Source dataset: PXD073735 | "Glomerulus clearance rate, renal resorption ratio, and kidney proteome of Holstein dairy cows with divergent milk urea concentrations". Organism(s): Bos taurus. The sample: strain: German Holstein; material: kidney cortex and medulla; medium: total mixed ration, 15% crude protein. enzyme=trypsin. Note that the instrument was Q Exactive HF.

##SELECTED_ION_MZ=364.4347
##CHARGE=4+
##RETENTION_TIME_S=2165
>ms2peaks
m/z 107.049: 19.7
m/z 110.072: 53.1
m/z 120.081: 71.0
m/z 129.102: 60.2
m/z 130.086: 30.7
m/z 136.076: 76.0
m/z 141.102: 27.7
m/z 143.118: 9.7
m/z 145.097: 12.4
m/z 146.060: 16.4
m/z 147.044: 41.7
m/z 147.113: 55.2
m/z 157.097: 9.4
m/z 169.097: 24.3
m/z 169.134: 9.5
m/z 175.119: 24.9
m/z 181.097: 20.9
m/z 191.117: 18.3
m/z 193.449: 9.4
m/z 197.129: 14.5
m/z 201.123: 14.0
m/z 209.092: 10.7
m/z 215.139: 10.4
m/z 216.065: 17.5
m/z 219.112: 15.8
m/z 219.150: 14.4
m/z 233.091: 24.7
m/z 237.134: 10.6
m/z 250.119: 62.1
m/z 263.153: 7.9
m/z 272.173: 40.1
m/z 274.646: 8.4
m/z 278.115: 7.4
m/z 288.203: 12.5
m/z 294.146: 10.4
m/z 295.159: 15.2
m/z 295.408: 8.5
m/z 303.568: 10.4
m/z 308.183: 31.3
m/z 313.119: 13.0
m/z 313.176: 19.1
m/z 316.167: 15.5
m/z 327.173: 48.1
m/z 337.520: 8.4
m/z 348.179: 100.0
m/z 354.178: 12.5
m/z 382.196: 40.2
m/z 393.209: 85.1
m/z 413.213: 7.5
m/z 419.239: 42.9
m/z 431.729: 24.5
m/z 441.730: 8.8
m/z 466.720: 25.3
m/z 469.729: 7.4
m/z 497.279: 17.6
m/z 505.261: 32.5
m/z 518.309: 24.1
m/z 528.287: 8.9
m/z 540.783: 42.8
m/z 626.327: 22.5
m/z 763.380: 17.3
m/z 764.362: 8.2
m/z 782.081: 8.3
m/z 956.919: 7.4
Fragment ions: y10+++ (393.209) | imm(Y) (136.076) | imm(F) (120.081) | a2+ (250.119) | y1-H2O+ (129.102) | y1+ (147.113) | imm(H) (110.072) | y9++ (540.783) | y6++ (382.196) | y8++ (505.261) | y1-NH3+ (130.086) | internal PA-CO (141.102) | y7++ (431.729) | internal PA (169.097) | y5+ (626.327) | internal AF-CO (191.117) | y4+ (497.279) | y6+ (763.380) | internal AF (219.112) | internal PAF (316.167) | y10++++ (295.159) | internal VH (237.134) | y10++++ iso1 (295.408) | b2+ (278.115)
Sequences that fit:
1) NYPAFVHEHNVK (99%)
Mass error: -0.4 ppm; Explained intensity: 53%; Bonds covered: 8 of 11; From protein: Band 4.1-like protein 5 (EPB41L5, Q58CU2); Neutral mass: 1453.710 Da; Order not shown by the fragments: N1-Y2, H9-V11